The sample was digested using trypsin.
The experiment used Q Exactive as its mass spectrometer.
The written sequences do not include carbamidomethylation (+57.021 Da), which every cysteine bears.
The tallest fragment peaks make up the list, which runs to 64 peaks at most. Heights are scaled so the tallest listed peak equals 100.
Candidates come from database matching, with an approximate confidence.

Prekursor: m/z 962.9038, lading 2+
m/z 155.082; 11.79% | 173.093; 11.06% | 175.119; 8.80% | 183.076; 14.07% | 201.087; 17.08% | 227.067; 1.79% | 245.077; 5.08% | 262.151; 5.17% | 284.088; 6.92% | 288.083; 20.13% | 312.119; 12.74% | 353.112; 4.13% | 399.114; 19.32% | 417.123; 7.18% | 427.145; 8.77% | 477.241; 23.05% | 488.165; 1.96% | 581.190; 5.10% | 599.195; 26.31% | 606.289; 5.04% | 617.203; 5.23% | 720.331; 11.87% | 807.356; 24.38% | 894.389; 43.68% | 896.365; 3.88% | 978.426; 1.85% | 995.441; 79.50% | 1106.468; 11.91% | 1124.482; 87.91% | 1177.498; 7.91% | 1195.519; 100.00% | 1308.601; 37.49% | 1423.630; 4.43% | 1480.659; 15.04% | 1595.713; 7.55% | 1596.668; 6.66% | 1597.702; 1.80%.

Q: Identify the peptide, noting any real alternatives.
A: EAEDGDLAETSSNESQSR
Conf.: 0.99
Next best: none

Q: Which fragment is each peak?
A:
mz,ion
1195.519,y11
1124.482,y10
995.441,y9
894.389,y8
1308.601,y12
599.195,b6-18
807.356,y7
477.241,y4
288.083,int. DGD
201.087,b2
1480.659,y14
183.076,b2-18
312.119,b3-18
1106.468,y10-18
720.331,y6
173.093,a2
175.119,y1
427.145,b4-18
1177.498,y11-18
417.123,int. EDGD
617.203,b6
262.151,y2
245.077,int. ED
606.289,y5
1423.630,y13
978.426,y9-17
227.067,int. ED-18

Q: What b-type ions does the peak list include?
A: b2 and b6.

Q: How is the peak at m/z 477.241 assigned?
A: m/z 477.241 represents y4, namely the last 4 residues (SQSR), charge 1+.